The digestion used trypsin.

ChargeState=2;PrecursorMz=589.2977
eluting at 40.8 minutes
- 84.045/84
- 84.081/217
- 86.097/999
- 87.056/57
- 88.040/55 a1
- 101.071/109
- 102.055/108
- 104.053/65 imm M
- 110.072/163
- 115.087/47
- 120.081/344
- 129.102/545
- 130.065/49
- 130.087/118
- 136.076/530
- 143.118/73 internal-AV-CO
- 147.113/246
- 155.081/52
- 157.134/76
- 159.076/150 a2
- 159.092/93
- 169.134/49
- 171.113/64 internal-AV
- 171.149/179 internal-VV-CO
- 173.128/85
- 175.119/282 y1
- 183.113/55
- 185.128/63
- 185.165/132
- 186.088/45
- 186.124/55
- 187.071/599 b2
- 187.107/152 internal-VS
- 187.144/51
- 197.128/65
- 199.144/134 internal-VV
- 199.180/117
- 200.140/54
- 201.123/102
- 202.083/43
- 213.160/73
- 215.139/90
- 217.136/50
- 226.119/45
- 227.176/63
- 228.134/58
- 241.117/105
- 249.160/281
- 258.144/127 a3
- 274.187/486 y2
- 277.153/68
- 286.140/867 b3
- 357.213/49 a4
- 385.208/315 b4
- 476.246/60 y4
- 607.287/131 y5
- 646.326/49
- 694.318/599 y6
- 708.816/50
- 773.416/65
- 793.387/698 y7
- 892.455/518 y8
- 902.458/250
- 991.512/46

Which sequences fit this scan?
  DAVVVSMSDVR (99%)

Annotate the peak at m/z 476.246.
m/z 476.246 represents y4, namely the last 4 residues (SDVR), charge 1+.

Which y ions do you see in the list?
y1, y2, y4, y5, y6, y7 and y8.

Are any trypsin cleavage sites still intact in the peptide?
No site was missed.

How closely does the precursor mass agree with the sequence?
The theoretical value, m/z 589.2977, yields a relative error of 0.0 ppm.